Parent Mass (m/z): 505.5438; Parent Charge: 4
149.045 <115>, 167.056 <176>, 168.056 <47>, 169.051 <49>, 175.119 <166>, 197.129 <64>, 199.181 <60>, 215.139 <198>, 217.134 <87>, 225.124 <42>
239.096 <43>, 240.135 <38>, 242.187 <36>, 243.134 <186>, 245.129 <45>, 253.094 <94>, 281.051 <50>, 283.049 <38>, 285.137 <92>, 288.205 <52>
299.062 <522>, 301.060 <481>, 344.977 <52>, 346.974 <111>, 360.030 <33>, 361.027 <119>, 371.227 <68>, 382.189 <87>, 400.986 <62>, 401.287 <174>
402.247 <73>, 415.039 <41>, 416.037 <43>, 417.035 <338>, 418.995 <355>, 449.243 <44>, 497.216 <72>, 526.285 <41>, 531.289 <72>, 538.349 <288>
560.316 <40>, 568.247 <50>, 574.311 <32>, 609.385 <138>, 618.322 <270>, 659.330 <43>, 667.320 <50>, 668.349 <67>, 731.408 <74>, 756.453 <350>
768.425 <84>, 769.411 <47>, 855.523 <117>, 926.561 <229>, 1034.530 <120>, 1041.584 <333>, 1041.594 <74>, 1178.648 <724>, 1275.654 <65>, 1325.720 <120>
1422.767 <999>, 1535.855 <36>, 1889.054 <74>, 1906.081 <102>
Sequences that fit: {"IKELIPFHDAVFAHLIR": "99%"}
Modifications: none; Formula: C97H151N25O22; Calculated mass: 2018.1466 Da; Precursor error: -0.2 ppm; Backbone bonds with an ion: 16 of 16; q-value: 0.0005; Taxon: Enterobacter cloacae; Precursor neutral mass: 2018.146 Da; Order not shown by the fragments: none
Peak assignments: y1 (175.12), y2 (288.21), y3 (401.29), y4 (538.35), y5 (609.39), y6 (756.45), y7 (855.52), y8 (926.56), y9 (1041.58), y10 (1178.65), y11 (1325.72), y12 (1422.77), y13 (1535.86), y13++ (768.43), y16 (1906.08), b2 (242.19), b3 (371.23), y16-NH3 (1889.05), b10-NH3++ (574.31), internal-EL-CO (215.14), internal-PF-CO (217.13), internal-EL-H2O (225.12), internal-EL (243.13), internal-PF (245.13), internal-HD (253.09), internal-FH (285.14), internal-PFH (382.19), internal-PFHD (497.22), internal-PFHDAV (667.32)

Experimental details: Biological source: Enterobacter cloacae. The sample: strain: ATCC 23355; material: cell lysate; extract: streptavidin enrichment of click-labelled proteins. Digestion: trypsin. The spectra were recorded on Q Exactive Plus. Peaks come from MaxQuant's processed lists, in which most multiply charged fragments are given as 1+.